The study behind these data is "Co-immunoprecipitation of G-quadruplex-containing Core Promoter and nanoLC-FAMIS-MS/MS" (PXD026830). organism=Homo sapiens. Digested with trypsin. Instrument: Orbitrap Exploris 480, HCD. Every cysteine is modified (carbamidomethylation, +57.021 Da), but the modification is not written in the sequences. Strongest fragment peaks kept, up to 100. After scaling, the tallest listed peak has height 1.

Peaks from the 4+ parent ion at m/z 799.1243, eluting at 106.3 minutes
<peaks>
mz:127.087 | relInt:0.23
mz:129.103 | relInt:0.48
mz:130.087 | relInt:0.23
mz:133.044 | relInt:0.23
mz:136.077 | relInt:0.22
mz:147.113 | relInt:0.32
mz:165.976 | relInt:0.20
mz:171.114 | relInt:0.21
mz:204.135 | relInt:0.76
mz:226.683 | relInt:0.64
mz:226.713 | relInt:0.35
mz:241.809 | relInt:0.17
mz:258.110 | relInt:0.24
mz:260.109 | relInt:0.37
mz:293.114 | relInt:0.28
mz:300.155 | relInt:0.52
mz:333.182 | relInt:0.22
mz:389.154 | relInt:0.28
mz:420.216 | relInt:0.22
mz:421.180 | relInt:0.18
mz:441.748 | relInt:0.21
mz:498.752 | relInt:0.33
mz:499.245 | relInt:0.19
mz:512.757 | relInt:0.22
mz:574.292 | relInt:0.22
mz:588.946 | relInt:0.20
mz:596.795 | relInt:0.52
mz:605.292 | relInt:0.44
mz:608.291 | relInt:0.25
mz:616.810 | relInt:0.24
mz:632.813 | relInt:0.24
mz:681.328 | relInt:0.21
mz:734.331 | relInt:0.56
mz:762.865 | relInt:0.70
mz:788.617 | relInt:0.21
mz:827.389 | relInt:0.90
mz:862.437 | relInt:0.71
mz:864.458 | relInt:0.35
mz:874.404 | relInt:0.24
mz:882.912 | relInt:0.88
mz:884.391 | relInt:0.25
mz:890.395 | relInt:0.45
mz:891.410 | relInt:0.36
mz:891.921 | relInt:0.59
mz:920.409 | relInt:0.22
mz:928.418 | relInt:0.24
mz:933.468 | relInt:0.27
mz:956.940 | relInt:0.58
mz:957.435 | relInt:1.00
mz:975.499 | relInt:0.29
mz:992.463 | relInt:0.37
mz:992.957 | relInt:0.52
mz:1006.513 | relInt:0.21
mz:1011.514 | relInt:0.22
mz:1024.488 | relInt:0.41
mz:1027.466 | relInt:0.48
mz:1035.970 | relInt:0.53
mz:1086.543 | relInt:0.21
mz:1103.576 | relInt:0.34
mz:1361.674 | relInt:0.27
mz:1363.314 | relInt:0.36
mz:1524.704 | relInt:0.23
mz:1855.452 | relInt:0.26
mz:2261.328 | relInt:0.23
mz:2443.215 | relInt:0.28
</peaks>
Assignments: y1 +K at 147.11; y2 +G at 204.14; y3 +E at 333.18; y4 +S at 420.22; y6 +NA at 605.29; y7 +E at 734.33; y8 +K at 862.44; y9 +L at 975.50; y10 +Q at 1103.58; y11(2+) +E at 616.81; y12 +E at 1361.67; y12(2+) at 681.33; y13 +Y at 1524.70; y13(2+) at 762.87; y14(2+) +E at 827.39; y15(2+) +Q at 891.41; y16(2+) +M at 956.94; y17(2+) +A at 992.46; y18(2+) +S at 1035.97; y27(3+) at 1027.47; b2 +LG at 171.11; b3 +E at 300.16; b8 at 864.46; b9 +C at 1024.49; b9(2+) at 512.76; y1-H2O at 129.10; y1-NH3 at 130.09; y10-NH3 at 1086.54; y11-NH3(2+) at 608.29; y15-NH3(2+) at 882.91; b11-H2O(2+) at 596.80; b12-NH3(2+) at 632.81; int. QE at 258.11; int. CV at 260.11; int. EY at 293.11; C(cam) immonium at 133.04; Y immonium at 136.08; y16(2+) 13C at 957.44; y17(2+) 13C at 992.96
Interpretation: LGELIHNSCVSAMQEYEEQLKENASEGK - 99%
Mods: only the fixed ones; Molecular formula: C133H213N37O50S2; Theoretical neutral mass: 3192.4703 Da; Matched intensity: 69%; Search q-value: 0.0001; Protein's organism: Homo sapiens; Order not shown by the fragments: L4-S8, N23-A24